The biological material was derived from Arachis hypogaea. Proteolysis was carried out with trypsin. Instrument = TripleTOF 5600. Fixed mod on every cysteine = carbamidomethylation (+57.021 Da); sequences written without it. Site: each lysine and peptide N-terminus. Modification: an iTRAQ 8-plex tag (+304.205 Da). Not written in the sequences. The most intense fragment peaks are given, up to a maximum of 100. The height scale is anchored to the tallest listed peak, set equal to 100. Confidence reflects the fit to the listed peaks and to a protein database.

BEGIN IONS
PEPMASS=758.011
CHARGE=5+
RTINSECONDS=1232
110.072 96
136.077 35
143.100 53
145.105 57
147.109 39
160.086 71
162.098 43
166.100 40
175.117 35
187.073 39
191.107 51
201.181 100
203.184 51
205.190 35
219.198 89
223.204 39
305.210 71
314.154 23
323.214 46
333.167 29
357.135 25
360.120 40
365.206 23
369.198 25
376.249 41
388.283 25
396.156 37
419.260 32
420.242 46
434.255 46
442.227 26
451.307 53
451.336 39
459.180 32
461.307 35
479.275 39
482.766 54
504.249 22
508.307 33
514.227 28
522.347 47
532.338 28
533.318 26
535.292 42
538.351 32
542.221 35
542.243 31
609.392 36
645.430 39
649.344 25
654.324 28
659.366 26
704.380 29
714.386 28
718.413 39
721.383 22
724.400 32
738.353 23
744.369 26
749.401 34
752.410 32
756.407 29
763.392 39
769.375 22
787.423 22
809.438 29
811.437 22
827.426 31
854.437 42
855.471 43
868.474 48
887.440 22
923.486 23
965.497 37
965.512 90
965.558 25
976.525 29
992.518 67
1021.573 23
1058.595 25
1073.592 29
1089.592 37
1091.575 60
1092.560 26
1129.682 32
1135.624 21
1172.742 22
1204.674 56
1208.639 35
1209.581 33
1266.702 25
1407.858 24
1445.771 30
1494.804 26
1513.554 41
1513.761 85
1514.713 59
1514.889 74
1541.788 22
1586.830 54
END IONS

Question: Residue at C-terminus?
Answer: Lysine (K).

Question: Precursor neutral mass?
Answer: 3785.019 Da, i.e. (m/z − 1.00728) × 5.

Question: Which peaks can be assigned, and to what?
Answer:
522.347: y2 +AK
609.392: y3 +S
724.400: y4 +D
811.437: y5 +S
868.474: y6 +G
965.512: y7 +P
376.249: b1 +A
718.413: b4 +LND
855.471: b5 +H
992.518: b6 +H
1091.575: b7 +V
1204.674: b8 +L
752.410: b11²⁺ +LEG
1021.573: b23³⁺
1073.592: b7-H2O
1586.830: b12-H2O
110.072: H immonium
305.210: cleaved tag

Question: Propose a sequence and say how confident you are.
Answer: ALNDHHVLLEGTLLKPNM[+15.9949]VTPGSDSAK (99%)

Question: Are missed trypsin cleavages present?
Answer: No.

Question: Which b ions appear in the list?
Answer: b1, b4, b5, b6, b7, b8, b11 and b23.